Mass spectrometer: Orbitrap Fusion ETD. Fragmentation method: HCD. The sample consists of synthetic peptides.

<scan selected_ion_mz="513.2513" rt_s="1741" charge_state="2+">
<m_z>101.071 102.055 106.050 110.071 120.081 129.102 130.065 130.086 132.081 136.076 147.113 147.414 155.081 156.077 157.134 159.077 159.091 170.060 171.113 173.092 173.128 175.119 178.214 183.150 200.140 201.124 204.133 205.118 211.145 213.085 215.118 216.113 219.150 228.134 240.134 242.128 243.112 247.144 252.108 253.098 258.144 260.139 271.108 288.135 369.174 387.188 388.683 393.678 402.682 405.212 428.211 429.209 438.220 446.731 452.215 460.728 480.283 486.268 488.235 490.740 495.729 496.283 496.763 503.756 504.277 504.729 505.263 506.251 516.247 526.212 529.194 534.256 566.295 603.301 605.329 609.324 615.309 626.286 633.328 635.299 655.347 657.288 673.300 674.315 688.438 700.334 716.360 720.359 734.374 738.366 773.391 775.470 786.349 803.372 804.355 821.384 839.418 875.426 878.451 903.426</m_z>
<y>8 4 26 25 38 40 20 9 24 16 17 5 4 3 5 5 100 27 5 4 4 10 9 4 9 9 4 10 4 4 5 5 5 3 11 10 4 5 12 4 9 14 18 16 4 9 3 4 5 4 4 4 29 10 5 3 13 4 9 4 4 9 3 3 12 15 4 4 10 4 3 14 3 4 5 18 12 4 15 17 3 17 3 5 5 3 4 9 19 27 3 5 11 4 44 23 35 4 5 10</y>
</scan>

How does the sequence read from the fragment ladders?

The precursor ion (m/z 513.2513, charge 2+) has a neutral mass of 1024.488 Da.

Series: y; read from: C-terminus; start: water plus a proton (19.018):
y1 106.050: +87.032 = S
y2 205.118: +99.068 = V
y4 480.283: +275.165 = a gap that could be F + K
y5 609.324: +129.041 = E
y6 738.366: +129.042 = E
y7 839.418: +101.052 = T
From the end of the y ladder to the whole peptide (MH+): 186.08 = W

The b-ion series, read from the N-terminus, with a start of 1.007 (one proton):
b2 288.135: +287.128 = a gap that could be M + R, or T + W
b 674.315: +386.180 = residues left unassigned
b 821.384: +147.069 = F
Last b ion to MH+ minus water: 186.10 = a gap that could be S + V

The complement of y 480.283 lies 128.10 from b 674.315: K

The spectrum matches WTEEKFVS, whose calculated mass is 1024.487 Da.

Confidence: confident
Peak assignments: 106.05 y1; 205.12 y2; 480.28 y4; 609.32 y5; 738.37 y6; 839.42 y7; 288.14 b2; 674.32 b5; 821.38 b6; 460.73 b7^2; 720.36 y6-18; 657.29 b5-17; 803.37 b6-18; 804.36 b6-17; 402.68 b6-17^2; 903.43 b7-17; 452.22 b7-17^2; 260.14 a2; 219.15 FV-28 internal; 240.13 EK-18 internal; 247.14 FV internal; 258.14 EK internal; 369.17 EEK-18 internal; 387.19 EEK internal; 405.21 EKF internal; 488.24 TEEK internal; 504.28 EKFV internal; 534.26 EEKF internal; 102.06 E immonium; 120.08 F immonium; 159.09 W immonium